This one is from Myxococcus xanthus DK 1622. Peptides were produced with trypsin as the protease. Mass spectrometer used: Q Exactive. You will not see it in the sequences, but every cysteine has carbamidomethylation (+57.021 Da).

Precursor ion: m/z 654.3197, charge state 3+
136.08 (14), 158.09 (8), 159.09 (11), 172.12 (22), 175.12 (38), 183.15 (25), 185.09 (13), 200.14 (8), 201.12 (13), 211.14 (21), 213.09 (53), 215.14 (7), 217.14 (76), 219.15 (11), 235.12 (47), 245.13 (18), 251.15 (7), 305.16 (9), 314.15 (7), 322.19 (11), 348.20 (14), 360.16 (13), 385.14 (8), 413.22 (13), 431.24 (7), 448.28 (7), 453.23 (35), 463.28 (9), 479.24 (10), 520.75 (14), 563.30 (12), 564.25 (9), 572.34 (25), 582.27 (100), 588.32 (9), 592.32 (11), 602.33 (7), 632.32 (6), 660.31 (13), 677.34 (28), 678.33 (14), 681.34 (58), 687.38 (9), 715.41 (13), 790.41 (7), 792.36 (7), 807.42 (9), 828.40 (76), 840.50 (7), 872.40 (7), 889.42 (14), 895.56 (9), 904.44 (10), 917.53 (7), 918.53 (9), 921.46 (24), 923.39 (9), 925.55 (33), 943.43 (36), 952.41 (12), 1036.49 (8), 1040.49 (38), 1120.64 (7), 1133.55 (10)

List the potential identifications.
MLPHLTNNPDFVEMFR, probability 99%

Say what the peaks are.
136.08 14 none
158.09 8 y1-NH3
159.09 11 none
172.12 22 none
175.12 38 y1
183.15 25 internal-LP-CO
185.09 13 internal-PD-CO
200.14 8 none
201.12 13 none
211.14 21 internal-LP
213.09 53 internal-PD
215.14 7 internal-LT
217.14 76 a2
219.15 11 none
235.12 47 internal-PH
245.13 18 b2
251.15 7 internal-HL
305.16 9 y2-NH3
314.15 7 none
322.19 11 y2
348.20 14 internal-LPH
360.16 13 internal-PDF
385.14 8 none
413.22 13 none
431.24 7 none
448.28 7 none
453.23 35 y3
463.28 9 none
479.24 10 b4
520.75 14 y8++
563.30 12 internal-PHLTN
564.25 9 y4-H2O
572.34 25 none
582.27 100 y4
588.32 9 none
592.32 11 b5
602.33 7 none
632.32 6 none
660.31 13 none
677.34 28 internal-PHLTNN
678.33 14 none
681.34 58 y5
687.38 9 none
715.41 13 none
790.41 7 none
792.36 7 none
807.42 9 b7
828.40 76 y6
840.50 7 none
872.40 7 none
889.42 14 none
895.56 9 none
904.44 10 b8-NH3
917.53 7 none
918.53 9 none
921.46 24 b8
923.39 9 none
925.55 33 none
943.43 36 y7
952.41 12 none
1036.49 8 none
1040.49 38 y8
1120.64 7 none
1133.55 10 b10

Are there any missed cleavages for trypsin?
Zero missed sites.

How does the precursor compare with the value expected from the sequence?
With a calculated m/z of 654.3185, the error comes to +1.9 ppm.